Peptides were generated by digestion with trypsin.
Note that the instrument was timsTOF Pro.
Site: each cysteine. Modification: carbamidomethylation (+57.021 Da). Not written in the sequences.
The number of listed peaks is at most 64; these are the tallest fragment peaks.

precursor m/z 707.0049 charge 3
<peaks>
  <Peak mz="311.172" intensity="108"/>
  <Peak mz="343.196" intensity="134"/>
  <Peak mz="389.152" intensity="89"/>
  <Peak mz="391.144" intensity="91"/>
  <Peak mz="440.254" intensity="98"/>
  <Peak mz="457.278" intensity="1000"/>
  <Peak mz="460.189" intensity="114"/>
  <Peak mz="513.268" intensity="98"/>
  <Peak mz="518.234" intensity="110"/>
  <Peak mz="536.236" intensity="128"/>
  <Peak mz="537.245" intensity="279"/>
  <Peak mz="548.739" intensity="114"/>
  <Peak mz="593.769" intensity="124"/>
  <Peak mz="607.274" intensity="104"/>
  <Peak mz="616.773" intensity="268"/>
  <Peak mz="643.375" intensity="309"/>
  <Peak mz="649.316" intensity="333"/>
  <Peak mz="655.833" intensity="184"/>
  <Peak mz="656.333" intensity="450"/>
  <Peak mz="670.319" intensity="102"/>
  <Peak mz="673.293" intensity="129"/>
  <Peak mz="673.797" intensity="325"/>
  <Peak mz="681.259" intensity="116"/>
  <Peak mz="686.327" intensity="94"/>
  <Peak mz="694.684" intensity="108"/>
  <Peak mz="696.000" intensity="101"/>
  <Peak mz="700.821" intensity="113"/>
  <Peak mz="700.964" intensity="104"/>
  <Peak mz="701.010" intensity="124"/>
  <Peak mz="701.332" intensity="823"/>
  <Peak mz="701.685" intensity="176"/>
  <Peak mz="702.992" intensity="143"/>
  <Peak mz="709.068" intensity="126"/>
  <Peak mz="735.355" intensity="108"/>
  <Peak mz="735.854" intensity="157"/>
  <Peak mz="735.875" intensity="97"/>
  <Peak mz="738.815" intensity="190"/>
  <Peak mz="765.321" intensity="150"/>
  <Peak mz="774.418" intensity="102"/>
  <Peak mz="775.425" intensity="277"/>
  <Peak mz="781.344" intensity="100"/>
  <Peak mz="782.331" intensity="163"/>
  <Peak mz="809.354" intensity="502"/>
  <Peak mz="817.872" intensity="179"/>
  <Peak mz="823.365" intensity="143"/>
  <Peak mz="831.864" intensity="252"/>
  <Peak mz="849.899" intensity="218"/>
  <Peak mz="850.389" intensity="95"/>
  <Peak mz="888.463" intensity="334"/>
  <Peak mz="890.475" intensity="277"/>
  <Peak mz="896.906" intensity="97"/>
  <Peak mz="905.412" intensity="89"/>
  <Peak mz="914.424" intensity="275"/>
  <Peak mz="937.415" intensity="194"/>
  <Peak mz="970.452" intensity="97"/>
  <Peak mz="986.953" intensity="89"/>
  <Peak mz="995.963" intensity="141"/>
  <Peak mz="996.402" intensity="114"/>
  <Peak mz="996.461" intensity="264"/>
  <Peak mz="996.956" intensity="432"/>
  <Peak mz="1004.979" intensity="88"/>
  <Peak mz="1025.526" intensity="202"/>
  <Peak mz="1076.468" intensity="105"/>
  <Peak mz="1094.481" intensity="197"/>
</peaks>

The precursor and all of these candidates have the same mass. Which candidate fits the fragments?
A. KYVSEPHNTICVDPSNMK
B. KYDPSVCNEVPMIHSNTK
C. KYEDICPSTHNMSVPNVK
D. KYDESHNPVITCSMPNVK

Answer: C (KYEDICPSTHNMSVPNVK). Match counts for b and y ions: 3 for A, 4 for B, 21 for C and 7 for D.

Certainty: 0.99
Fragment ions: 457.278 -> y_4 | 701.332 -> prec-NH3³⁺ | 809.354 -> b_6 | 996.956 -> y_17²⁺+2i | 888.463 -> y_8 | 649.316 -> b_5 | 643.375 -> y_6 | 537.245 -> internal-PSTHN | 914.424 -> y_16²⁺ | 996.461 -> y_17²⁺+i | 831.864 -> b_14²⁺ | 849.899 -> y_15²⁺ | 1025.526 -> y_9 | 1094.481 -> b_9 | 937.415 -> b_16²⁺ | 738.815 -> b_12²⁺ | 655.833 -> y_12²⁺ | 782.331 -> b_13²⁺ | 735.854 -> y_13²⁺ | 823.365 -> b_14-NH3²⁺ | 995.963 -> y_17²⁺ | 343.196 -> y_3-NH3 | 673.293 -> b_11²⁺ | 536.236 -> b_4 | 701.010 -> prec-H2O³⁺ | 518.234 -> b_4-H2O | 311.172 -> internal-VPN | 1076.468 -> b_9-H2O | 607.274 -> b_10-H2O²⁺ | 774.418 -> y_7 | 440.254 -> y_4-NH3 | 513.268 -> y_9²⁺ | 905.412 -> y_16-H2O²⁺ | 389.152 -> internal-DIC | 986.953 -> b_17²⁺